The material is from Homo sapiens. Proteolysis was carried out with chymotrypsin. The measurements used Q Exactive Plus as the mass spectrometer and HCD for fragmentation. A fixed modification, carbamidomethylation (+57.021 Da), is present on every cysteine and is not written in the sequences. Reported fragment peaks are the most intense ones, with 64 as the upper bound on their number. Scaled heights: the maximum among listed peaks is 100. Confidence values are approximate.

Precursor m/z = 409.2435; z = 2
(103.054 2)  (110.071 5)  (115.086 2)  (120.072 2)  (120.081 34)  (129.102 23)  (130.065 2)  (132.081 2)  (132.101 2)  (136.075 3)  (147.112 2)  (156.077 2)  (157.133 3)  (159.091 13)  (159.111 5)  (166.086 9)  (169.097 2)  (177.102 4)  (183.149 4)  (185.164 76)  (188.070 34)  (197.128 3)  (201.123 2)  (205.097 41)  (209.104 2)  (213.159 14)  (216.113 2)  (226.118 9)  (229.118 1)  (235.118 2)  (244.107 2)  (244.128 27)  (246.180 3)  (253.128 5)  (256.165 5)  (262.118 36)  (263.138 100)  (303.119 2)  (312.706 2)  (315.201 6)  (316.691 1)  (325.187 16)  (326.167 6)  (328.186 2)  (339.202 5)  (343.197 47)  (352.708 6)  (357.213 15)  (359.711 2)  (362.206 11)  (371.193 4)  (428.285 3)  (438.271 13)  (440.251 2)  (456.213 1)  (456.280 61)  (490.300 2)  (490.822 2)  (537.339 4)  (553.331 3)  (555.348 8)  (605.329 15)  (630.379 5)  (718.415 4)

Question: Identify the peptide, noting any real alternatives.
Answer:
1. VLDKVPF [99%]

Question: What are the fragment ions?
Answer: 166.09 y1 +F, 263.14 y2 +P, 362.21 y3 +V, 490.30 y4 +K, 605.33 y5 +D, 718.42 y6 +L, 359.71 y6(2+), 213.16 b2 +VL, 328.19 b3 +D, 456.28 b4 +K, 555.35 b5 +V, 438.27 b4-18, 537.34 b5-18, 185.16 a2, 428.29 a4, 197.13 internal-VP, 201.12 internal-LD-28, 229.12 internal-LD, 244.13 internal-DK, 343.20 internal-DKV, 357.21 internal-LDK, 440.25 internal-DKVP, 120.08 Imm-F

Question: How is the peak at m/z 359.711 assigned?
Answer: That peak, m/z 359.711, is y6(2+): the last 6 residues (LDKVPF), charge 2+.

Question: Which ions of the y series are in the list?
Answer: y1, y2, y3, y4, y5 and y6.